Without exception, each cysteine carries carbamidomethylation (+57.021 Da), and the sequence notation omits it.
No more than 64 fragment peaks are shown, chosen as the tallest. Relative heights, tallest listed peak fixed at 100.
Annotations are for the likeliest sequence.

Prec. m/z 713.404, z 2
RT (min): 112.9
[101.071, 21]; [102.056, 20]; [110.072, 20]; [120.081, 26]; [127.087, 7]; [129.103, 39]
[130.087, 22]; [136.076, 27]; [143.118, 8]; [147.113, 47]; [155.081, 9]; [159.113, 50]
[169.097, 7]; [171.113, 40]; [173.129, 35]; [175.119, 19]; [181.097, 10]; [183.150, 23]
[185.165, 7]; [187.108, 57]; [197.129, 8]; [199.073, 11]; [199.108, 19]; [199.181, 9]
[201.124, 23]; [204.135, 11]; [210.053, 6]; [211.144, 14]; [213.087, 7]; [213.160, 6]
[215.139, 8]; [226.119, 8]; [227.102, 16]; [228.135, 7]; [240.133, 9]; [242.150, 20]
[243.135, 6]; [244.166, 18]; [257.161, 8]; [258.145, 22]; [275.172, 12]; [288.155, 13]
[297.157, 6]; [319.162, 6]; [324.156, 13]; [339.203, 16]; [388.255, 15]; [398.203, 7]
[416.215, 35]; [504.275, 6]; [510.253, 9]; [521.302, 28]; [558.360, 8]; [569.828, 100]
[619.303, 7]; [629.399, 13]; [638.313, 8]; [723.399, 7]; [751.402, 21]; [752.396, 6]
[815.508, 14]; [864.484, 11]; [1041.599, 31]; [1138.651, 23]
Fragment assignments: 147.113 y1 +K | 275.172 y2 +Q | 388.255 y3 +L | 558.360 y5 +GI | 629.399 y6 +A | 1041.599 y10 | 521.302 y10++ | 1138.651 y11 +P | 569.828 y11++ | 187.108 b2 +SV | 288.155 b3 +T | 129.103 y1-H2O | 130.087 y1-NH3 | 257.161 y2-H2O | 258.145 y2-NH3 | 169.097 b2-H2O | 159.113 a2 | 143.118 int(VA-CO) | 171.113 int(VA) | 173.129 int(VT-CO) | 181.097 int(TP-H2O) | 199.108 int(TP) | 201.124 int(VT) | 227.102 int(PE) | 228.135 int(VAG) | 242.150 int(LQ) | 324.156 int(PPE) | 510.253 int(PPESV) | 101.071 imm Q | 102.056 imm E
Call: SVTPPESVAGILQK 0.99
Modified residues: none
Elemental formula: C63H108N16O21
Explained intensity: 64%
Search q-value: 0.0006
Observed mass: 1424.793 Da
Order not shown by the fragments: S1-V2, P5-V8, G10-I11

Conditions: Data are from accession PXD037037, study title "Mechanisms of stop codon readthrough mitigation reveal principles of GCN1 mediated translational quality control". The study covers Caenorhabditis elegans and Homo sapiens. The protein sample was treated with trypsin for digestion. Fragmentation: HCD; instrument: Q Exactive HF.